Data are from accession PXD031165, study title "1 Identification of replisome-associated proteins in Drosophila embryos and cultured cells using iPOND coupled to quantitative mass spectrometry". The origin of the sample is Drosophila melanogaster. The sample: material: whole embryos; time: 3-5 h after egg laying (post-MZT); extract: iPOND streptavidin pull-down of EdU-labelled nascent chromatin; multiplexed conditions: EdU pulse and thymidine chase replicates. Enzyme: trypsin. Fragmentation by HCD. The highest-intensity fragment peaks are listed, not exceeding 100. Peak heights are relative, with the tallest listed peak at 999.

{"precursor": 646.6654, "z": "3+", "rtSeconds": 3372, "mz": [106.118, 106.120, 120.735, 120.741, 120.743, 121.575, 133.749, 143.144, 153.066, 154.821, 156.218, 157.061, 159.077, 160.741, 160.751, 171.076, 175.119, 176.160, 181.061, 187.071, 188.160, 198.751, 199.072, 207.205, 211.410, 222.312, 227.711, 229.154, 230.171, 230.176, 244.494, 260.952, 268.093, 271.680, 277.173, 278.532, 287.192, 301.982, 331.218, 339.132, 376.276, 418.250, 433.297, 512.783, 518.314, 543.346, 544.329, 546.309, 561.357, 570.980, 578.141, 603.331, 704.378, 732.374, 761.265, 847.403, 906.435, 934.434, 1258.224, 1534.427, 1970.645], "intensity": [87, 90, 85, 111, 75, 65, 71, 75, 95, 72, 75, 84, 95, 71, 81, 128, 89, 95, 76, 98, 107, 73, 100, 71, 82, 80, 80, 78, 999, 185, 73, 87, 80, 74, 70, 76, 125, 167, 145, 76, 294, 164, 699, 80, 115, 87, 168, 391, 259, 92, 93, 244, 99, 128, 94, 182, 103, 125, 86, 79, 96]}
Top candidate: (+229.16)-TSQGEDSTDNLQGK(+229.16) - 0.99
Theoretical neutral mass: 1936.9744 Da | Measured neutral mass: 1936.974 Da
Annotation:
y1: 376.276
y2: 433.297
y3: 561.357
b1: 331.218
b2: 418.250
b3: 546.309
b4: 603.331
b5: 732.374
b6: 847.403
b7: 934.434
y3-H2O: 543.346
y3-NH3: 544.329
a3: 518.314
a5: 704.378
a7: 906.435
cleaved tag: 230.171